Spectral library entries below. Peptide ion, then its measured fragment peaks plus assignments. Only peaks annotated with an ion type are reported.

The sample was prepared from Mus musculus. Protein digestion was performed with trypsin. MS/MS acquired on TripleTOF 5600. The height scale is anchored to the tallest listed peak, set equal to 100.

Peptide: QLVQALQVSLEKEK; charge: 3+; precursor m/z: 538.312
129.103 72 y1-H2O
147.114 19 y1
214.159 35 a2
224.143 37 b2-H2O
225.122 17 b2-NH3
228.135 61 internal-VQ
242.152 52 b2
258.149 65 y2-H2O
276.160 31 y2
313.190 31 internal-QAL
323.208 39 b3-H2O
324.198 24 b3-NH3
341.219 33 b3
387.187 17 internal-EKE
404.249 46 y3
429.236 18 internal-VSLE
451.262 85 b4-H2O
515.283 35 y4-H2O
522.303 100 b5-H2O
523.277 20 b5-NH3
533.303 22 y4
540.315 24 b5
635.385 23 b6-H2O
646.375 22 y5
733.409 63 y6
832.480 30 y7
943.498 31 y8-NH3
960.534 18 y8
1073.619 26 y9
Estimated confidence: 99%